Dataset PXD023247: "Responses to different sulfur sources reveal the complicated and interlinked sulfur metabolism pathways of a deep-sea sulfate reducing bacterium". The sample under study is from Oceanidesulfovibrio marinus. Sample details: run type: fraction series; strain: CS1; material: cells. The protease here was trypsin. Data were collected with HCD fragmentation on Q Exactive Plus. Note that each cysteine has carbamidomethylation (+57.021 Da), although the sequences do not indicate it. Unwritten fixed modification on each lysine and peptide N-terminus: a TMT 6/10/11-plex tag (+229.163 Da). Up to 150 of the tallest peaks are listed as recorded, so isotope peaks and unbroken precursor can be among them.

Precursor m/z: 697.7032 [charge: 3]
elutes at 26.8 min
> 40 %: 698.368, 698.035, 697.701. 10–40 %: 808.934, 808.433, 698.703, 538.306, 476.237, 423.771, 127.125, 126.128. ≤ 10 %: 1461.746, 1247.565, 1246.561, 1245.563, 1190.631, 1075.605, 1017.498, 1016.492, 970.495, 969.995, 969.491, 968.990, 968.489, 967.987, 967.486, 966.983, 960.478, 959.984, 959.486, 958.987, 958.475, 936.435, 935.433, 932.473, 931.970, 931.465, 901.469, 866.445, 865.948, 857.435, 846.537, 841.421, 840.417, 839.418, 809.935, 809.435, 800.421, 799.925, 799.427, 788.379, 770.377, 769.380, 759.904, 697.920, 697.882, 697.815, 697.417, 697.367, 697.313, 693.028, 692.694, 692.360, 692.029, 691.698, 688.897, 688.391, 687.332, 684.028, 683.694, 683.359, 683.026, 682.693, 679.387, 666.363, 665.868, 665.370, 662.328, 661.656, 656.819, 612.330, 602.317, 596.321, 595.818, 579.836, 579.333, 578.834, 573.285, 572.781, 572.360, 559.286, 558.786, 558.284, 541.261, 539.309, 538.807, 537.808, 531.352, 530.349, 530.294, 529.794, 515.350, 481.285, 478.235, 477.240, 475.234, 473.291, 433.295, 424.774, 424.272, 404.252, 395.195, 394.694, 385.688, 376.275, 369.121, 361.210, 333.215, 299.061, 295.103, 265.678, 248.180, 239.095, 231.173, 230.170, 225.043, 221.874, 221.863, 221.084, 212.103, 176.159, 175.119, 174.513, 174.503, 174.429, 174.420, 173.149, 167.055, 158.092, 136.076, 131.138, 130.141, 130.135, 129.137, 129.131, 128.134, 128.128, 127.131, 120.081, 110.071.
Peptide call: MDPNTLDNDSNLKR
ID confidence: 0.99
Alternative assignments: nothing close
Modified residues: only the fixed ones
Explained intensity: 53%
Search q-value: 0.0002
Precursor neutral mass: 2090.088 Da
Order not shown by the fragments: S10-K13
Annotation:
175.119 → y1
846.537 → y5
423.771 → y5^2
481.285 → y6^2
1075.605 → y7
538.306 → y7^2
1190.631 → y8
595.818 → y8^2
759.904 → y11^2
808.433 → y12^2
865.948 → y13^2
361.210 → b1
476.237 → b2
573.285 → b3
687.332 → b4
788.379 → b5
901.469 → b6
1016.492 → b7
1245.563 → b9
958.987 → b13^2
158.092 → y1-17
515.350 → y2-17
529.794 → y7-17^2
799.427 → y12-18^2
799.925 → y12-17^2
857.435 → y13-17^2
770.377 → b5-18
333.215 → a1
691.698 → precursor-18^3
692.029 → precursor-17^3
697.701 → precursor^3
212.103 → internal-PN
541.261 → internal-PNTLD
230.170 → tag ion
126.128 → tag reporter
127.125 → tag reporter
127.131 → tag reporter
128.128 → tag reporter
128.134 → tag reporter
129.131 → tag reporter
129.137 → tag reporter
130.135 → tag reporter
130.141 → tag reporter
131.138 → tag reporter
231.173 → tag ion+i
424.272 → y5^2+i
424.774 → y5^2+2i
477.240 → b2+i
530.294 → y7-17^2+i
538.807 → y7^2+i
539.309 → y7^2+2i
596.321 → y8^2+i
692.360 → precursor-17^3+i
692.694 → precursor-17^3+2i
693.028 → precursor-17^3+3i
800.421 → y12-17^2+i
808.934 → y12^2+i
809.435 → y12^2+2i
809.935 → y12^2+3i
866.445 → y13^2+i
959.486 → b13^2+i
959.984 → b13^2+2i
960.478 → b13^2+3i
1017.498 → b7+i
1246.561 → b9+i
1247.565 → b9+2i